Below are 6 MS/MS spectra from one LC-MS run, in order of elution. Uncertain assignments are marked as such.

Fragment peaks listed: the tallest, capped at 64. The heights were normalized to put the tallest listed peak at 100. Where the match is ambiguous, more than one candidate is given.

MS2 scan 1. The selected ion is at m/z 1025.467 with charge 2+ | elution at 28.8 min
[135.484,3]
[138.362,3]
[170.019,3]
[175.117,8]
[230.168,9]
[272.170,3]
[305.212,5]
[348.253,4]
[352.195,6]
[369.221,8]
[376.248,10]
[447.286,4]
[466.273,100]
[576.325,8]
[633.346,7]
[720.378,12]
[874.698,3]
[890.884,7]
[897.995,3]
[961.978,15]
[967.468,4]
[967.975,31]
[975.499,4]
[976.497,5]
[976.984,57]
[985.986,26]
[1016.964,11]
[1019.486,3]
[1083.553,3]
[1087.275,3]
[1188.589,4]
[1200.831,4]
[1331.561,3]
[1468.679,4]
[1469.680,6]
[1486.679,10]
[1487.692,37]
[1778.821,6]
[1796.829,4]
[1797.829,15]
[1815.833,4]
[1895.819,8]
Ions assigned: 175.117 y1+ +R, 272.170 y2+ +P, 369.221 y3+ +P, 466.273 y4+ +P, 376.248 b1+ +[+304.2071]-A, 447.286 b2+ +A, 576.325 b3+ +E, 633.346 b4+ +G, 720.378 b5+ +S, 975.499 b8+ +PGT, 352.195 y3-NH3+, 1486.679 b13-H3PO4+, 348.253 a1+, 305.212 cleaved tag, 976.497 b8+ isotope
Putative peptide: [+304.2071]-AAEGSPGTPDEST[+79.9663]PPPR, likely; or [+304.2071]-AAEGSPGTPDES[+79.9663]TPPPR, long shot

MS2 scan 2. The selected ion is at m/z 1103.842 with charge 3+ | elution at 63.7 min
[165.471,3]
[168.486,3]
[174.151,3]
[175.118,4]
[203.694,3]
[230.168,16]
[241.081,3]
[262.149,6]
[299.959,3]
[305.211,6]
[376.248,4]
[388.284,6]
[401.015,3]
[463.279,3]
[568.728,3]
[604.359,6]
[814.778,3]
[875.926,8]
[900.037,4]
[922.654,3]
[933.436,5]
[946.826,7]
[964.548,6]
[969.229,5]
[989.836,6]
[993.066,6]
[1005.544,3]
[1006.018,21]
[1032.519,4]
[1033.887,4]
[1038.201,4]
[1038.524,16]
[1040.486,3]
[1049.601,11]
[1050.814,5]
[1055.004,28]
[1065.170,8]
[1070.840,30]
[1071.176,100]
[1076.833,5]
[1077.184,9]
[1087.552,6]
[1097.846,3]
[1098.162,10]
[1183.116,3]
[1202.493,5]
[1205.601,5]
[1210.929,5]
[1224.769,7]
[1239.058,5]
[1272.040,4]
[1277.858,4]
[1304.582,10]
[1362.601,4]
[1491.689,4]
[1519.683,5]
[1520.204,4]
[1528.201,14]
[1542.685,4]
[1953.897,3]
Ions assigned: 175.118 y1+ +R, 262.149 y2+ +S, 1040.486 y9+, 875.926 y16++, 933.436 y17++ +D, 376.248 b1+ +[+304.2071]-A, 604.359 b3+ +LD, 1070.840 precursor-H3PO4+++, 305.211 cleaved tag, 1071.176 precursor-H3PO4+++ isotope
Putative peptide: [+304.2071]-ALDS[+79.9663]NSLENDDLSAPGREPGHFNPESR via the M+1 peak, toss-up; or [+304.2071]-ALDSNS[+79.9663]LENDDLSAPGREPGHFNPESR via the M+1 peak, long shot; or [+304.2071]-ALDS[+79.9663]NSLEN[+0.9840]DDLSAPGREPGHFNPESR, long shot; or [+304.2071]-ALDS[+79.9663]N[+0.9840]SLENDDLSAPGREPGHFNPESR, long shot

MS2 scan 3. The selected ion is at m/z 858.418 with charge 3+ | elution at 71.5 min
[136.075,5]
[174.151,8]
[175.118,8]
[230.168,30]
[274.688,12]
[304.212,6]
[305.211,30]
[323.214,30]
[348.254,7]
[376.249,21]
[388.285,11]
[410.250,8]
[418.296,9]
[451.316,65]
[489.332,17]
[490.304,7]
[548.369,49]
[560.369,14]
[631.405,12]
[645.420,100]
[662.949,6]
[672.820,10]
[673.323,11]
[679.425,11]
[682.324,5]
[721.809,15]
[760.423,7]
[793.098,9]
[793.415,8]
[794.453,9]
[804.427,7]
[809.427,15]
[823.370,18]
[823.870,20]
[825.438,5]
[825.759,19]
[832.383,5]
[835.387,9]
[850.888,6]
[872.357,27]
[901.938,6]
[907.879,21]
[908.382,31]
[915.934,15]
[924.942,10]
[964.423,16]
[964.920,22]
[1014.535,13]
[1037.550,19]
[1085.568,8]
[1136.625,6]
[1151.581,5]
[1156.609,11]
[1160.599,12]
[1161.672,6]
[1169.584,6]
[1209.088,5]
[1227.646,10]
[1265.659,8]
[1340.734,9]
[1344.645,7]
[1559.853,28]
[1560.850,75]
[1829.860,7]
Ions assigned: 451.316 y1+ +K[+304.2071], 548.369 y2+ +P, 274.688 y2++, 645.420 y3+ +P, 323.214 y3++, 721.809 b10++, 872.357 b12++ +WD, 907.879 b13++ +A, 964.423 b14++ +L, 1344.645 b10-H3PO4+, 672.820 b10-H3PO4++, 823.370 b12-H3PO4++, 1829.860 b14-H3PO4+, 305.211 cleaved tag, 673.323 b10-H3PO4++ isotope, 823.870 b12-H3PO4++ isotope, 908.382 b13++ isotope, 964.920 b14++ isotope
Putative peptide: [+304.2071]-ERS[+79.9663]GGEQAQDWDALPPK[+304.2071] via the M+1 peak, very likely

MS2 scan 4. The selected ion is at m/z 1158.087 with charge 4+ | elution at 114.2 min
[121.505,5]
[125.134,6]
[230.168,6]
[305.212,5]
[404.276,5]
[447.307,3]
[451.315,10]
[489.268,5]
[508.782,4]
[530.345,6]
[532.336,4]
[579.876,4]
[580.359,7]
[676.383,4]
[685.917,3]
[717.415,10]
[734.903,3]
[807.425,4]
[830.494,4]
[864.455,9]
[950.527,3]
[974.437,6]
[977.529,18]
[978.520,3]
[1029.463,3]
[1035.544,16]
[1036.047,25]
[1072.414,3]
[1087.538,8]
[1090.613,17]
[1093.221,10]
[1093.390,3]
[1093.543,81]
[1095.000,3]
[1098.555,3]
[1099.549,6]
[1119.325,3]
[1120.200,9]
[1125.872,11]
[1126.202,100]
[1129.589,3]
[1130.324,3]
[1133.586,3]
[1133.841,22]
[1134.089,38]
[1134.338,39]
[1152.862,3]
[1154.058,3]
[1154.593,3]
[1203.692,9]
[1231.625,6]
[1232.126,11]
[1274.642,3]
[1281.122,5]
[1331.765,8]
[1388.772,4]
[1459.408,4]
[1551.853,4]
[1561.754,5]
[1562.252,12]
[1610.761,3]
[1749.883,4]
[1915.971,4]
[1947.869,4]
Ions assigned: 451.315 y1+ +K[+304.2071], 807.425 y3+ +IY[+79.9663], 977.529 y5+ +LG, 489.268 y5++, 1090.613 y6+ +I, 1203.692 y7+ +L, 974.437 b21+++, 305.212 cleaved tag
Putative peptide: [+304.2071]-MGFVHNFHES[+79.9663]NSLRPVAC[+57.0215]RHC[+57.0215]K[+304.2071]ALILGIY[+79.9663]K[+304.2071] via the M+2 peak, toss-up; or [+304.2071]-MGFVHNFHESNS[+79.9663]LRPVAC[+57.0215]RHC[+57.0215]K[+304.2071]ALILGIY[+79.9663]K[+304.2071] via the M+2 peak, long shot; or [+304.2071]-MGFVHNFHES[+79.9663]N[+0.9840]SLRPVAC[+57.0215]RHC[+57.0215]K[+304.2071]ALILGIY[+79.9663]K[+304.2071] via the M+1 peak, long shot

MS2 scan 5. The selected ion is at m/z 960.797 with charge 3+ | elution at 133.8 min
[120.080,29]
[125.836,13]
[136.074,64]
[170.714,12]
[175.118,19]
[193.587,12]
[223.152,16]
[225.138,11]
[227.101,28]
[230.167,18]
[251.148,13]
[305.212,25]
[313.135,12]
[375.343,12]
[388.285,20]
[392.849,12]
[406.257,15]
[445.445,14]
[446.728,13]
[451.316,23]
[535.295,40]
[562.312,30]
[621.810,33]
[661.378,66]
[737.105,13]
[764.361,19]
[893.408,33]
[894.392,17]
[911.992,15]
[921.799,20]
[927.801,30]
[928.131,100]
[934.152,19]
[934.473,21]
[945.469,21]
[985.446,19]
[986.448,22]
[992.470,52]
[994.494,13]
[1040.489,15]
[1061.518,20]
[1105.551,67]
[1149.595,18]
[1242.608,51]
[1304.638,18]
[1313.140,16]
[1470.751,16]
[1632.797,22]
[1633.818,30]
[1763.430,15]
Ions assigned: 175.118 y1+ +R, 535.295 y5+, 764.361 y7+ +ND, 893.408 y8+ +E, 992.470 y9+ +V, 1105.551 y10+ +L, 1242.608 y11+ +H, 621.810 y11++, 1632.797 y14+ +YNL, 406.257 b1+ +[+304.2071]-T, 985.446 b6+, 562.312 b3-H3PO4+, 661.378 b4-H3PO4+, 1149.595 b8-H3PO4+, 927.801 precursor-H3PO4+++, 223.152 int(LH-CO), 227.101 int(PE), 251.148 int(LH), 120.080 F immonium, 136.074 Y immonium, 305.212 cleaved tag, 928.131 precursor-H3PO4+++ isotope, 986.448 b6+ isotope
Putative peptide: [+304.2071]-TSS[+79.9663]VPEYVYNLHLVENDFVGGR via the M+1 peak, likely; or [+304.2071]-TS[+79.9663]SVPEYVYNLHLVENDFVGGR via the M+1 peak, long shot

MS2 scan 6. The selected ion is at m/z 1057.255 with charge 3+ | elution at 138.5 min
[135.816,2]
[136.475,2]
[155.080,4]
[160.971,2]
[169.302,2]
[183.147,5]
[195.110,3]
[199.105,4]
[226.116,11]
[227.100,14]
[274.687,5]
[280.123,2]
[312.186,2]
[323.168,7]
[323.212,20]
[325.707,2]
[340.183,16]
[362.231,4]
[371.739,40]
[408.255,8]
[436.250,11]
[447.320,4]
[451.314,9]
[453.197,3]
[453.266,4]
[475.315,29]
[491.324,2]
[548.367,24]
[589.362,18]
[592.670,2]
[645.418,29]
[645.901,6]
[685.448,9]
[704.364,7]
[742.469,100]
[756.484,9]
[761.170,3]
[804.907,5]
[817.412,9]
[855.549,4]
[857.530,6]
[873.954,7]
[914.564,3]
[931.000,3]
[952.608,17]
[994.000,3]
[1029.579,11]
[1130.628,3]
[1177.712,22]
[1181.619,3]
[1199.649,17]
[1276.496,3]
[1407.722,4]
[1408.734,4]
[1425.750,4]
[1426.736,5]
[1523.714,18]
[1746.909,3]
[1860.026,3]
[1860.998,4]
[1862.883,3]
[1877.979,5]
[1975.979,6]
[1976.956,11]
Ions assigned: 451.314 y1+ +K[+304.2071], 548.367 y2+ +P, 274.687 y2++, 645.418 y3+ +P, 323.212 y3++, 742.469 y4+ +P, 371.739 y4++, 855.549 y5+ +L, 952.608 y6+ +P, 1177.712 y9+ +PGA, 589.362 y9++, 645.901 y10++ +L, 362.231 b1+ +[+304.2071]-G, 475.315 b2+ +I, 685.448 b4+ +PL, 756.484 b5+ +A, 857.530 b6+ +T, 1029.579 b8+ +GD, 1130.628 b9+ +T, 1199.649 b10-H3PO4+, 447.320 a2+, 155.080 int(PG), 195.110 int(PP), 199.105 int(EP-CO), 226.116 int(PGA), 227.100 int(EP), 323.168 int(PGAP), 340.183 int(LEP), 436.250 int(PGAPL), 453.266 int(PELL)
Putative peptide: [+304.2071]-GIPLATGDTS[+79.9663]LEPELLPGAPLPPPK[+304.2071] via the M+1 peak, very likely

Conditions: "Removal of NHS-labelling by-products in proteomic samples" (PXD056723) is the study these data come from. The study covers Homo sapiens and Bos taurus. Tryptic digests labelled with TMTpro, quenched/treated with Tris, hydroxylamine or methylamine (or methanol, ammonium hydroxide for protein mix, 3 h); channels pooled and phosphopeptides enriched with magnetic Zr IMAC beads; LC-MS/MS on Orbitrap Ascend. Experimental condition: strain: Expi293; material: cell line tryptic peptides; treatment: pooled quench conditions; extract: phosphopeptide enriched (Zr IMAC); pooled channels: Tris, hydroxylamine, methylamine quench. The proteins underwent trypsin digestion. The fragmentation method was HCD, and the measurements were made on Orbitrap Ascend.